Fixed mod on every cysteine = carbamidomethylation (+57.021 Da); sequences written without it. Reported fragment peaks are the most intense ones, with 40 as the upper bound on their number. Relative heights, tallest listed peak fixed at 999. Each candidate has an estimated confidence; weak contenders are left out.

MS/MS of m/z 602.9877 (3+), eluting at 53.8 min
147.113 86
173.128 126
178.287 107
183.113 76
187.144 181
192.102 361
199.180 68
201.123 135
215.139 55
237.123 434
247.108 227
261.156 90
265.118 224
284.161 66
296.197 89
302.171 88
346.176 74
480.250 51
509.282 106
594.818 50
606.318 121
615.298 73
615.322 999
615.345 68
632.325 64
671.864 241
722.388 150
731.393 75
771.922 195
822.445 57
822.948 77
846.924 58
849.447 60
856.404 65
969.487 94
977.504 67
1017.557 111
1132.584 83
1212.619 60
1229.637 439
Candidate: YTVTLPDGTKVEELNK
Reliability: secure, 99%
Modified residues: none
Elemental formula: C80H131N19O28
Precursor mass error: +0.1 ppm
Share of listed intensity explained: 81%
Bonds covered: 11 of 15
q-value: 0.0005
Protein: Protein YdgH (ydgH, P76177)
Protein's organism: Escherichia coli
Fragment annotation: 147.113 [y1], 261.156 [y2], 632.325 [y5], 731.393 [y6], 1017.557 [y9], 509.282 [y9++], 1132.584 [y10], 1229.637 [y11], 615.322 [y11++], 671.864 [y12++], 722.388 [y13++], 771.922 [y14++], 822.445 [y15++], 265.118 [b2], 615.298 [y5-NH3], 1212.619 [y11-NH3], 606.318 [y11-H2O++], 247.108 [b2-H2O], 346.176 [b3-H2O], 237.123 [a2], 173.128 [int TV-CO], 183.113 [int TV-H2O], 187.144 [int TL-CO], 201.123 [int TV], 215.139 [int TL], 284.161 [int TVT-H2O], 302.171 [int TVT], 822.948 [y15++ M+1]

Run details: The sample was prepared from Escherichia coli. The sample: run type: fraction series; strain: K12; material: affinity pull-down eluate from cell lysate; genotype: SPA-tagged rpoB; treatment: anti-FLAG pull-down, bait RpoB; extract: sulfo-SDA crosslinked tryptic peptides, peptide size exclusion fraction; fraction: SEC fraction 10. Enzyme: trypsin. Instrument: Orbitrap Fusion Lumos.